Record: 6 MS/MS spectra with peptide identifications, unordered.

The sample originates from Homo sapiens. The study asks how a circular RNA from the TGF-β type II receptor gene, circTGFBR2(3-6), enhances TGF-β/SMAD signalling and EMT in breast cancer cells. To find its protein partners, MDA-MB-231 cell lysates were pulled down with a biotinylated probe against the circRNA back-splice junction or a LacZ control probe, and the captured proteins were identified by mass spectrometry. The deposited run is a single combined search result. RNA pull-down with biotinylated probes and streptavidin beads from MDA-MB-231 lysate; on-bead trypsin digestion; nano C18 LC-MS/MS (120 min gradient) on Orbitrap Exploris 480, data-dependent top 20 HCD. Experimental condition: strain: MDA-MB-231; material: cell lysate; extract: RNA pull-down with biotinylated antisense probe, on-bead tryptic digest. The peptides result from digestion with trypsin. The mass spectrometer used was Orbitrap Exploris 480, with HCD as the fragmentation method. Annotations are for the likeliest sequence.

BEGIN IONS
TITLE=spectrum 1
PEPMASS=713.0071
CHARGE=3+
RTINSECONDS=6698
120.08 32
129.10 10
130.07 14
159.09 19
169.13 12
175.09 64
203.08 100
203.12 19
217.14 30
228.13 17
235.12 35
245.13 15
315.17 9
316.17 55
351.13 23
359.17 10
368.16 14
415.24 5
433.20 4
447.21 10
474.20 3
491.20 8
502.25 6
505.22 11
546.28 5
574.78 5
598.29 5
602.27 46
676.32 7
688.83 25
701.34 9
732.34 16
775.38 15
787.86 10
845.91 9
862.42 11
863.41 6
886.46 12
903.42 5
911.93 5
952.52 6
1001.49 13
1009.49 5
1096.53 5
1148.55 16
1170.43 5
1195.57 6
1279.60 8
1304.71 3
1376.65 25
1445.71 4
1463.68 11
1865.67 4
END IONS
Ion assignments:
- y2, 368.16
- y3, 505.22
- y4, 602.27
- y5, 701.34
- y7, 886.46
- y8, 1001.49
- y9, 1148.55
- y9²⁺, 574.78
- y10, 1279.60
- y11, 1376.65
- y11²⁺, 688.83
- y12, 1463.68
- y12²⁺, 732.34
- y14²⁺, 845.91
- b2, 203.08
- b3, 316.17
- b4, 447.21
- b5, 546.28
- y13-NH3²⁺, 787.86
- a2, 175.09
- IM-CO internal, 217.14
- VQ internal, 228.13
- PH internal, 235.12
- IM internal, 245.13
- VQS internal, 315.17
- MVQ internal, 359.17
- AIMV internal, 415.24
- PMFD internal, 491.20
- PMFDGK internal, 676.32
- imm. F, 120.08
- imm. W, 159.09
Leading candidate: MAIMVQSPMFDGKVPHWY
Estimated probability: 99%
Mods: none
Mass error: -0.0 ppm
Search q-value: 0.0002
Species: Homo sapiens
Specificity: one end was not made by the enzyme
Stretches of unproven order: M1-A2, G12-K13, W17-Y18

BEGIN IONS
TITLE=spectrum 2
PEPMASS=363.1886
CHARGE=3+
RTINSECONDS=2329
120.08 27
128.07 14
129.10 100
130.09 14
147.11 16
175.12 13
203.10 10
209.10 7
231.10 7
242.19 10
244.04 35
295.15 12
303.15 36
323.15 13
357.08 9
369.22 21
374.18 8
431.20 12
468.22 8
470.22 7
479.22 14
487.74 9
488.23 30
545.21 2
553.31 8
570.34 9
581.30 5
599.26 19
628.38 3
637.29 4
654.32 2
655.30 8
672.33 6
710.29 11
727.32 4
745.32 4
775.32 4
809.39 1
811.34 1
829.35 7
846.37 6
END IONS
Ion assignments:
- y2, 303.15
- y3, 374.18
- y4, 431.20
- y5, 488.23
- y7, 745.32
- y8, 846.37
- y9²⁺, 487.74
- b2, 242.19
- y6-NH3, 599.26
- y7-H2O, 727.32
- y8-NH3, 829.35
- y9-NH3²⁺, 479.22
- GGAH internal, 323.15
- imm. F, 120.08
Leading candidate: LKTEQGGAHF
Estimated probability: 99%
Mods: none
Mass error: -1.7 ppm
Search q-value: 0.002
Species: Homo sapiens
Specificity: one end was not made by the enzyme
Stretches of unproven order: E4-Q5, H9-F10

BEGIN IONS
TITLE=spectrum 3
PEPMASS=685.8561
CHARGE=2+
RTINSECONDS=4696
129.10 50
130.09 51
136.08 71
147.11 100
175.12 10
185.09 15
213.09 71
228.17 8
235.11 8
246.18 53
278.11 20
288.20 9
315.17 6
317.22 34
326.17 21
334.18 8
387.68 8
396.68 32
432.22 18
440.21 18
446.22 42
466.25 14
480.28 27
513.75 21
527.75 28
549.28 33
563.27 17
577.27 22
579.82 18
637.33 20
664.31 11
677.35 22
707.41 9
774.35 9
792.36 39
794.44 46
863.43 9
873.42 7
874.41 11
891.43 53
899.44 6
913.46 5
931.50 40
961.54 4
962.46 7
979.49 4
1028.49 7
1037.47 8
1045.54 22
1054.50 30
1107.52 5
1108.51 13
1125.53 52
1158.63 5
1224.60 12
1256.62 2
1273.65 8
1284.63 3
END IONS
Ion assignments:
- y1, 147.11
- y2, 246.18
- y3, 317.22
- y4, 480.28
- y6, 707.41
- y7, 794.44
- y8, 931.50
- y8²⁺, 466.25
- y9, 1045.54
- y10, 1158.63
- y10²⁺, 579.82
- y11, 1273.65
- y11²⁺, 637.33
- b2, 213.09
- b3, 326.17
- b4, 440.21
- b5, 577.27
- b6, 664.31
- b7, 792.36
- b7²⁺, 396.68
- b8, 891.43
- b8²⁺, 446.22
- b9, 1054.50
- b9²⁺, 527.75
- b10, 1125.53
- b10²⁺, 563.27
- b11, 1224.60
- y1-H2O, 129.10
- y1-NH3, 130.09
- y2-H2O, 228.17
- y11-NH3, 1256.62
- b7-H2O, 774.35
- b7-H2O²⁺, 387.68
- b8-H2O, 873.42
- b8-NH3, 874.41
- b9-NH3, 1037.47
- b10-H2O, 1107.52
- b10-NH3, 1108.51
- a2, 185.09
- a5, 549.28
- a8, 863.43
- parent-NH3²⁺, 677.35
- YA internal, 235.11
- SQV internal, 315.17
- VYA internal, 334.18
- imm. Y, 136.08
Leading candidate: PDLNHSQVYAVK
Estimated probability: 99%
Mods: none
Mass error: -1.0 ppm
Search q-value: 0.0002
Species: Homo sapiens
Specificity: one end was not made by the enzyme
Stretches of unproven order: none

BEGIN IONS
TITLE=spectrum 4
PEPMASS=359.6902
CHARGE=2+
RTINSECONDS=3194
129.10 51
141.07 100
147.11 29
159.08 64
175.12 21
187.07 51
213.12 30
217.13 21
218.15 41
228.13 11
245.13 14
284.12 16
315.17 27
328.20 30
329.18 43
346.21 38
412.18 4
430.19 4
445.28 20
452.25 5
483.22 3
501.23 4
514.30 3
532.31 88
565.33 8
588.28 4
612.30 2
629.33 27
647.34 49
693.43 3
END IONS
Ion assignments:
- y1, 147.11
- y2, 218.15
- y3, 346.21
- y4, 445.28
- y5, 532.31
- y6, 647.34
- b2, 187.07
- b5, 501.23
- y1-H2O, 129.10
- y3-H2O, 328.20
- y3-NH3, 329.18
- y5-H2O, 514.30
- y6-H2O, 629.33
- y6-H2O²⁺, 315.17
- b5-H2O, 483.22
- a2, 159.08
- VQ internal, 228.13
- DSVQ internal, 430.19
Leading candidate: ADSVQAK
Estimated probability: 99%
Mods: none
Mass error: +0.2 ppm
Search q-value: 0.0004
Species: Homo sapiens
Specificity: one end was not made by the enzyme
Stretches of unproven order: none

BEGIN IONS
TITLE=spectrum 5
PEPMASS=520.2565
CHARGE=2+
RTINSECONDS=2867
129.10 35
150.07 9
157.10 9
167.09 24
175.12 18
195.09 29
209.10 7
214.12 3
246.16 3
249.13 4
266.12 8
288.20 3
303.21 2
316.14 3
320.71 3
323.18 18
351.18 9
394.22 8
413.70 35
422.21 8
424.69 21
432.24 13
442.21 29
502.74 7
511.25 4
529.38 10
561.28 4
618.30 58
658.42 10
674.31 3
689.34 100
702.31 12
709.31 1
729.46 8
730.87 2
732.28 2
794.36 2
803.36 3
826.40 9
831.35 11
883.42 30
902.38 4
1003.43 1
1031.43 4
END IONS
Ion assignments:
- y1, 175.12
- y2, 246.16
- y3, 432.24
- y4, 561.28
- y5, 618.30
- y6, 689.34
- y7, 826.40
- y7²⁺, 413.70
- y8, 883.42
- y8²⁺, 442.21
- b2, 157.10
- b3, 214.12
- b4, 351.18
- b5, 422.21
- b8, 794.36
- a2, 129.10
- a4, 323.18
- a5, 394.22
- parent-H2O²⁺, 511.25
- GH-CO internal, 167.09
- GH internal, 195.09
- HA internal, 209.10
- GHA internal, 266.12
Leading candidate: GVGHAGEWAR
Estimated probability: 99%
Mods: none
Mass error: -1.0 ppm
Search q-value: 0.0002
Species: Homo sapiens
Specificity: one end was not made by the enzyme
Stretches of unproven order: G1-V2

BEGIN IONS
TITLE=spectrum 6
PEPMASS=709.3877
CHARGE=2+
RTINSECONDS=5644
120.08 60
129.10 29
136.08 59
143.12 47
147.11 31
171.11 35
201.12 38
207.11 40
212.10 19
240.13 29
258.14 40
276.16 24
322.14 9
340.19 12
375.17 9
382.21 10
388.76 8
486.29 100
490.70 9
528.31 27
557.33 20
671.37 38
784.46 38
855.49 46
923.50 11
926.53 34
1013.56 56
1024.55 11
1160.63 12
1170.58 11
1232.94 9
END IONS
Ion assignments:
- y1, 147.11
- y2, 276.16
- y4, 486.29
- y5, 557.33
- y6, 671.37
- y7, 784.46
- y8, 855.49
- y9, 926.53
- y10, 1013.56
- y11, 1160.63
- b2, 171.11
- b3, 258.14
- y1-H2O, 129.10
- b3-H2O, 240.13
- a2, 143.12
- LS internal, 201.12
- SFS internal, 322.14
- PIE internal, 340.19
- imm. F, 120.08
Leading candidate: GLSFSAALNAPIEK
Estimated probability: 99%
Mods: none
Mass error: -0.3 ppm
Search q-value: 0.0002
Species: Homo sapiens
Specificity: one end was not made by the enzyme
Stretches of unproven order: G1-L2, P11-I12